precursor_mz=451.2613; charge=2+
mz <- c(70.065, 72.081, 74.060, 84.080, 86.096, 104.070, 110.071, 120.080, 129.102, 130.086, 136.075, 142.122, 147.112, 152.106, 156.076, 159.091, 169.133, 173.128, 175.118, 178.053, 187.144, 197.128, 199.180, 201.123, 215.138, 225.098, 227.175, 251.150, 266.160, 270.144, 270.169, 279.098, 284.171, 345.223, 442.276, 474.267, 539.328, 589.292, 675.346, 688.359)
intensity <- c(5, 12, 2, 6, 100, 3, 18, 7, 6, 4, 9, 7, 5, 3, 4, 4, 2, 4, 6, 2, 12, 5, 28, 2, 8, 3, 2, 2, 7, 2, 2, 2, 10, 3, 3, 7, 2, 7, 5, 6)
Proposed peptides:
* LIDYIHK: 0.85
Modified residues: none | Elemental formula: C43H68N10O11 | Explained intensity: 62% | Cleavages seen: 3 of 6 | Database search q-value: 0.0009 | Order taken from the database: D3-I5
Identified fragments: 84.080 imm(K-NH3), 86.096 imm(L/I), 110.071 imm(H), 129.102 y1-H2O, 130.086 y1-NH3, 136.075 imm(Y), 147.112 y1, 199.180 a2, 227.175 b2, 251.150 int(IH), 266.160 y2-H2O, 279.098 int(DY), 284.171 y2, 675.346 y5

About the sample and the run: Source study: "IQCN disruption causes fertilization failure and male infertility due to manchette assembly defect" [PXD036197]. The specimen is from Mus musculus. The study examines how loss of the IQ-motif protein IQCN causes sperm head defects and fertilization failure. Calmodulin was immunoprecipitated from testes of wild-type and Iqcn knockout mice (two per group) and co-precipitated proteins were quantified label-free by LC-MS to find calmodulin-binding proteins altered by IQCN loss. Sample details: strain: C57BL/6J; material: testis; time: 8 weeks of age; extract: calmodulin immunoprecipitation eluate. Enzymatic digestion was performed using trypsin. The instrument was Q Exactive HF. Charge deconvolution was applied to those fragments whose charge was readable.